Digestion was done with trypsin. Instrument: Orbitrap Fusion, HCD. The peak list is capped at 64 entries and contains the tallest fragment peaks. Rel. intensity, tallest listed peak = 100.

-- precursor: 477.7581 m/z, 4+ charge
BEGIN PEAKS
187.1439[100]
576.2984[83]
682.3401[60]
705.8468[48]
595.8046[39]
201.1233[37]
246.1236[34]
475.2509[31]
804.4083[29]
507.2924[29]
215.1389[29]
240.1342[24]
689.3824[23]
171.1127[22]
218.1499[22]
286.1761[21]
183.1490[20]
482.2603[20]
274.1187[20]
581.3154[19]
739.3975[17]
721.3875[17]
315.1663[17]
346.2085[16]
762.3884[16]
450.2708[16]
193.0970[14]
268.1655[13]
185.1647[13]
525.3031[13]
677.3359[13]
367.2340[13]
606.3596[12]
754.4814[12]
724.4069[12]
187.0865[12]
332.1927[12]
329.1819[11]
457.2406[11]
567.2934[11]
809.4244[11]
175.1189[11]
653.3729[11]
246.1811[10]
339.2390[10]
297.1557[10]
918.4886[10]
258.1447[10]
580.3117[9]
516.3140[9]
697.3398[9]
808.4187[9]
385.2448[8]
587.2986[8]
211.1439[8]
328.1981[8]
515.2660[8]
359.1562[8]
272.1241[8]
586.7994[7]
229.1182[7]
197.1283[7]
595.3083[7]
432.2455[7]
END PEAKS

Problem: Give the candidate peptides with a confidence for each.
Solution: TIAVIGYGSQGHAHALNAK (prob. 99%)

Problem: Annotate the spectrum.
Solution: int(AV) 171.1127 | a2 187.1439 | b2-H2O 197.1283 | y2-NH3 201.1233 | b2 215.1389 | y2 218.1499 | b3-H2O 268.1655 | b3 286.1761 | y3-NH3 315.1663 | y3 332.1927 | b4-H2O 367.2340 | b4 385.2448 | y10-NH3²⁺ 515.2660 | y5 516.3140 | y11²⁺ 567.2934 | y12-H2O²⁺ 586.7994 | y12-H2O²⁺ isotope 587.2986 | y12²⁺ 595.8046 | y6 653.3729 | y13²⁺ 677.3359 | y14-NH3²⁺ 697.3398 | y14²⁺ 705.8468 | y7 724.4069 | y15²⁺ 762.3884 | y9 918.4886
Apparently also in the isolation window: EKPIGVDLTEQAK (3+), giving b2 258.1447 | y3 346.2085 | y4 475.2509 | b5 525.3031 | y5 576.2984 | y6 689.3824 | b7 739.3975 | y7 804.4083